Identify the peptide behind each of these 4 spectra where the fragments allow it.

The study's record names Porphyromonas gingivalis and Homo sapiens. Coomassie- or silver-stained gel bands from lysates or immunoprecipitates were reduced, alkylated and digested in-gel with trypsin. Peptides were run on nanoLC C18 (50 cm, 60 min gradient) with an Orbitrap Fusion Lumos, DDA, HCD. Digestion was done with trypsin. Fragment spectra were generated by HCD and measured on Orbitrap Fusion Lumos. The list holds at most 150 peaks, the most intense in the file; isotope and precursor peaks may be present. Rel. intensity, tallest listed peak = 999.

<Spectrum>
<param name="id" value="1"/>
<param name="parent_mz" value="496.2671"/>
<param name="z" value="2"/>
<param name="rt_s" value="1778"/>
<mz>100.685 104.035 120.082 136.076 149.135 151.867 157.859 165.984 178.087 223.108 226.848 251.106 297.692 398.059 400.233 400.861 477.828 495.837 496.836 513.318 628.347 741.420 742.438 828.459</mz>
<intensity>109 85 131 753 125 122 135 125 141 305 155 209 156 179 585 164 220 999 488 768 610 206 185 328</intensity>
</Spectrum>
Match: YSIDIGPAR
Estimated confidence: 0.99
Molecular formula: C44H70N12O14
Matched intensity: 52%
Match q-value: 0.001
Peaks accounted for:
400.233,y4
513.318,y5
628.347,y6
741.420,y7
828.459,y8
251.106,b2
223.108,a2
136.076,Imm-Y

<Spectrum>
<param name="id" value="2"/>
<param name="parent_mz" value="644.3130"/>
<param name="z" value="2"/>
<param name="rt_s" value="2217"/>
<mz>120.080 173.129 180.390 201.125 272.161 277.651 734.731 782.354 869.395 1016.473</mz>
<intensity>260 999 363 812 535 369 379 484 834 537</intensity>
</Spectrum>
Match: SLAFSAFTQC(+57.02)R
Estimated confidence: 0.90
Molecular formula: C56H86N16O17S
Matched intensity: 80%
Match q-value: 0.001
Peaks accounted for:
782.354,y6
869.395,y7
1016.473,y8
201.125,b2
272.161,b3
173.129,a2
120.080,Imm-F

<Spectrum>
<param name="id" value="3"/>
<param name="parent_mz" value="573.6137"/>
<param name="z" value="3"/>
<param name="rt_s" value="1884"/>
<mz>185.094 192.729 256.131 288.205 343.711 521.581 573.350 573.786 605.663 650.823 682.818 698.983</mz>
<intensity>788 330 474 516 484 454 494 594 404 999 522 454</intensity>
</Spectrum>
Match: (+42.01)-AAAVAM(+15.99)ETDDAGNRLR
Estimated confidence: 0.90
Molecular formula: C68H115N23O27S
Matched intensity: 58%
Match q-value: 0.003
Peaks accounted for:
288.205,y2
343.711,y6²⁺
682.818,y12²⁺
185.094,b2
256.131,b3
650.823,y12-CH4SO²⁺

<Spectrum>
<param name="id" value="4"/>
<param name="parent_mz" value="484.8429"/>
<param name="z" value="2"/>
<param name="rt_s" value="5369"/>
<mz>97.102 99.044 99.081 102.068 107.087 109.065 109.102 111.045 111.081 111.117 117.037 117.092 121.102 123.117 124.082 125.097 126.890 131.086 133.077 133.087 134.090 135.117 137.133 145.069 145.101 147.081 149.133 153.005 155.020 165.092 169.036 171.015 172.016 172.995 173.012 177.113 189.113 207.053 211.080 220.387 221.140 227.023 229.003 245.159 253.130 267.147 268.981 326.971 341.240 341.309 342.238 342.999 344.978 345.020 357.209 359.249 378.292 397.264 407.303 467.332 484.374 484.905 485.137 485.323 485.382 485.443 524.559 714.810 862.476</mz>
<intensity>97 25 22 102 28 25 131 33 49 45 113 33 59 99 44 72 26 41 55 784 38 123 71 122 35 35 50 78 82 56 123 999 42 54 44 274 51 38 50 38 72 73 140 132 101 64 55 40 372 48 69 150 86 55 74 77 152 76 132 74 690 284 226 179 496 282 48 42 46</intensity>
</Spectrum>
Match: unassigned